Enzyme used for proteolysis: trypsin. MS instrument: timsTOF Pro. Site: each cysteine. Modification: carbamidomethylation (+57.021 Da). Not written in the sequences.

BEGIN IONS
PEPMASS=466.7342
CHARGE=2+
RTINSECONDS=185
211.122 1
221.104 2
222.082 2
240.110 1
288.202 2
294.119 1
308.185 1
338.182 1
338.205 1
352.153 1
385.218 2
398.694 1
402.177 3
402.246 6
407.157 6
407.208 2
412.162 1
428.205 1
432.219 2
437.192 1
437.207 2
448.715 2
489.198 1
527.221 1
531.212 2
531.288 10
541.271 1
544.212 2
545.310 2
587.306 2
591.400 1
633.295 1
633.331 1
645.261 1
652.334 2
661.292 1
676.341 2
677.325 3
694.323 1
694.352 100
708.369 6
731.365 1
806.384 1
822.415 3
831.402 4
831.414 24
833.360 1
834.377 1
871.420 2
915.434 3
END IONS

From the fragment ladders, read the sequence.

The precursor is at m/z 466.7342, its charge is 2+, and its neutral mass is 931.454 Da.

y ions, from the C-terminus, starting at water plus a proton (19.018):
y2 288.202: +269.184 = perhaps L/I + R (order unknown)
y3 402.246: +114.044 = N
y4 531.288: +129.042 = E
y5 694.352: +163.064 = Y
y6 831.414: +137.062 = H
Delta (MH+ - last y): 101.05 = T

b series read N-terminus first; origin at a proton (1.007):
b(n) 402.177: +401.170 = a gap, left open
b(n) 531.212: +129.035 = E
b(n) 645.261: +114.049 = N
Difference between MH+ less water and the last b ion: 269.19 = perhaps L/I + R (order unknown)

So far the sequence reads THYEN<gap 269.184>, with masses in place of the unread parts.

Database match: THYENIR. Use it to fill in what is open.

269.184: IR, 269.185 by calculation
Calculated mass 931.451 Da; observed 931.454 Da.

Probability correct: 0.99
Fragment ions:
| m/z | ion |
|---|---|
| 288.202 | y2 |
| 402.246 | y3 |
| 531.288 | y4 |
| 694.352 | y5 |
| 831.414 | y6 |
| 402.177 | b3 |
| 531.212 | b4 |
| 645.261 | b5 |
| 385.218 | y3-NH3 |
| 676.341 | y5-H2O |
| 677.325 | y5-NH3 |
| 407.208 | y6-H2O²⁺ |
| 221.104 | b2-H2O |
| 211.122 | a2 |
| 407.157 | internal YEN |
| 544.212 | internal HYEN |